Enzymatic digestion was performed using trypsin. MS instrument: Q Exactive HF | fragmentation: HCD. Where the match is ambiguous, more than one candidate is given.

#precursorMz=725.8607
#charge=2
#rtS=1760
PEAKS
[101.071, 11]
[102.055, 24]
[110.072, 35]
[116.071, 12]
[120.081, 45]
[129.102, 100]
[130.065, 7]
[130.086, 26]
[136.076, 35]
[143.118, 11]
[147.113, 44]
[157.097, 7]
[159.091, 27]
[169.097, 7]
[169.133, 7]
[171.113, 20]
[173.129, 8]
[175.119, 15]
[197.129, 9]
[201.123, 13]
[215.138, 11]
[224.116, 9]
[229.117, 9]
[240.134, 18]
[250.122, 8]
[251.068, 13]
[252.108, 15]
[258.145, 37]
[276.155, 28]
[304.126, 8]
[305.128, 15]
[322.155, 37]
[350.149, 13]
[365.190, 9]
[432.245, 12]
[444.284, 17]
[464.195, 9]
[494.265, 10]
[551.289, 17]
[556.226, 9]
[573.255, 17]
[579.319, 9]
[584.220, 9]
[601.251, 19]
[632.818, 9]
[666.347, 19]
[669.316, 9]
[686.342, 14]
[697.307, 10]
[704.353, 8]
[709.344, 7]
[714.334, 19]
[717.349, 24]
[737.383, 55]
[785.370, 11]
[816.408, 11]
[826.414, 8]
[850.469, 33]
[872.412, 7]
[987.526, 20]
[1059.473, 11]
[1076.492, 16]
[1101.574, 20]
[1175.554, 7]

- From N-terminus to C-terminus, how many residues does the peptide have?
  Its length is 12 residues.

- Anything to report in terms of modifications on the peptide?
  No reportable modification.

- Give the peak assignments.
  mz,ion
129.102,y_1-H2O
737.383,y_7
120.081,immonium F
147.113,y_1
258.145,y_2-H2O
322.155,a_2
136.076,immonium Y
110.072,immonium H
850.469,y_8
276.155,y_2
159.091,immonium W
130.086,y_1-NH3
102.055,immonium E
717.349,p-NH3++
987.526,y_9
1101.574,y_10
666.347,y_6
714.334,b_5
601.251,b_4
573.255,a_4
551.289,y_10++
1076.492,b_9
252.108,int. NH
686.342,a_5
350.149,b_2
201.123,int. VE-CO
432.245,y_4
785.370,b_6
1059.473,b_9-NH3
494.265,y_9++
697.307,b_5-NH3
632.818,y_11++
579.319,y_5
365.190,int. NHI
229.117,int. VE
464.195,b_3
224.116,int. NH-CO
584.220,b_4-NH3
1175.554,b_10
872.412,b_7
157.097,int. GV

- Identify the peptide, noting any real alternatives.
  WYNHIASFGVEK
Certainty: confident, 99%